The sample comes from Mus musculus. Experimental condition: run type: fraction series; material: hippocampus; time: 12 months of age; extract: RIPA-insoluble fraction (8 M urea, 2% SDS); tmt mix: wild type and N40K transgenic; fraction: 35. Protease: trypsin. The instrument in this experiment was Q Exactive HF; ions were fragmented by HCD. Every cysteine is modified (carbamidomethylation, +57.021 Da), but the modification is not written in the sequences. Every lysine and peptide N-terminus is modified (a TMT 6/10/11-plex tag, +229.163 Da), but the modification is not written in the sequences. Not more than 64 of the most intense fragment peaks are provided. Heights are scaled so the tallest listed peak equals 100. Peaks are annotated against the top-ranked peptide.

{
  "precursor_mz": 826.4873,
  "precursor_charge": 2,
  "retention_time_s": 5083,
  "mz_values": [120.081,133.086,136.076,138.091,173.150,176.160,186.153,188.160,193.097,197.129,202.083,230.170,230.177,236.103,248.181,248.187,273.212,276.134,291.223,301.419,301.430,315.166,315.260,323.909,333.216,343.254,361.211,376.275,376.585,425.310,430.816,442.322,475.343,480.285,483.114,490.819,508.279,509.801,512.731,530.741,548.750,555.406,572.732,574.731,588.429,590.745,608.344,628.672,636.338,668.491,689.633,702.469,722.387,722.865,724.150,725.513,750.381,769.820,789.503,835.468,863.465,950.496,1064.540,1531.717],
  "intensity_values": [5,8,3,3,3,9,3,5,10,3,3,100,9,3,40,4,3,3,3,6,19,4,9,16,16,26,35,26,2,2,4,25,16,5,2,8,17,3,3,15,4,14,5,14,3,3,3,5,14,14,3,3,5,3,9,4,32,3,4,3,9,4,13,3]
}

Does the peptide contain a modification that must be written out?
The answer is no.

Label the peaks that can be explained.
376.275 [y1 +K] | 475.343 [y2 +V] | 588.429 [y3 +I] | 702.469 [y4 +N] | 789.503 [y5 +S] | 361.211 [b1 +M] | 508.279 [b2 +F] | 636.338 [b3 +Q] | 750.381 [b4 +N] | 863.465 [b5 +I] | 950.496 [b6 +S] | 1064.540 [b7 +N] | 333.216 [a1] | 480.285 [a2] | 608.344 [a3] | 722.387 [a4] | 835.468 [a5] | 315.166 [int(NIS)] | 120.081 [imm. F] | 230.170 [cleaved tag]

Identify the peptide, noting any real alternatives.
{"MFQNISNIVK": "confident"}